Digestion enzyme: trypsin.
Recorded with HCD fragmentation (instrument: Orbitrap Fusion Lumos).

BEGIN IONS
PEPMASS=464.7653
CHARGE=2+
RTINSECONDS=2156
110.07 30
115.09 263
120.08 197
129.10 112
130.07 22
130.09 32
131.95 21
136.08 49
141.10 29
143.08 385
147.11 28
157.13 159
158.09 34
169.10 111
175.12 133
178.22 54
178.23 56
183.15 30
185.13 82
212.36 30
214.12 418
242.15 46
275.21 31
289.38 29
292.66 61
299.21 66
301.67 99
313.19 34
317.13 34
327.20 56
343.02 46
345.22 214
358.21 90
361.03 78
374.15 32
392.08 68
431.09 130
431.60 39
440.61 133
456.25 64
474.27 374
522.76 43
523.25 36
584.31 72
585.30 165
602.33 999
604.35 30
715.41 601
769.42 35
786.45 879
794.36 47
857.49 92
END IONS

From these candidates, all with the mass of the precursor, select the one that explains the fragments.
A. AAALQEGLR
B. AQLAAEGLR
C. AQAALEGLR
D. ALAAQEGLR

Answer: A, AAALQEGLR. Matching b and y ions: 12 for A, 6 for B, 5 for C and 9 for D.

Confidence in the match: 99%
Assigned peaks:
m/z 175.12: y1
m/z 345.22: y3
m/z 474.27: y4
m/z 602.33: y5
m/z 301.67: y5²⁺
m/z 715.41: y6
m/z 358.21: y6²⁺
m/z 786.45: y7
m/z 857.49: y8
m/z 143.08: b2
m/z 214.12: b3
m/z 327.20: b4
m/z 158.09: y1-NH3
m/z 585.30: y5-NH3
m/z 292.66: y5-H2O²⁺
m/z 769.42: y7-NH3
m/z 115.09: a2
m/z 299.21: a4
m/z 456.25: precursor-NH3²⁺
m/z 157.13: AL-CO internal
m/z 185.13: AL internal
m/z 242.15: LQ internal
m/z 313.19: ALQ internal